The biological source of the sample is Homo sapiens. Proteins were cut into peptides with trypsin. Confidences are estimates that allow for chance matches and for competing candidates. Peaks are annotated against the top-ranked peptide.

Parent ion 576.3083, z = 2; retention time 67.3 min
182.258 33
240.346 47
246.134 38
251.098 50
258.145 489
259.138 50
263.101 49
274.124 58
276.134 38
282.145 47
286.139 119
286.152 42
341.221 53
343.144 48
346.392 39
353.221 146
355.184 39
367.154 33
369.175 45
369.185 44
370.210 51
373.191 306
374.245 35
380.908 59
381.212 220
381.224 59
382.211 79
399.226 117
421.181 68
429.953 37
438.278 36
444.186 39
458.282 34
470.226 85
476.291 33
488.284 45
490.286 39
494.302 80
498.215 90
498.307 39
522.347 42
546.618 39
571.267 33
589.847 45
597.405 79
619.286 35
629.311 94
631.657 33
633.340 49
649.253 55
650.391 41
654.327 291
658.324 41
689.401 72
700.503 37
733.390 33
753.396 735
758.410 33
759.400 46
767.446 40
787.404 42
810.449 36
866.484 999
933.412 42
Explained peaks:
  258.15 a2
  274.12 int(C(cam)L)
  286.14 b2
  373.19 int(IVC(cam))
  381.21 y3
  399.23 b3
  476.29 y4-H2O
  490.29 y8++
  494.30 y4
  654.33 y5
  658.32 b5
  753.40 y6
  866.48 y7
Top candidate: (cam)-DLIVC(cam)LFSK, 0.80; else D(cam)LIVC(cam)LFSK, 0.05
Localization is not certain.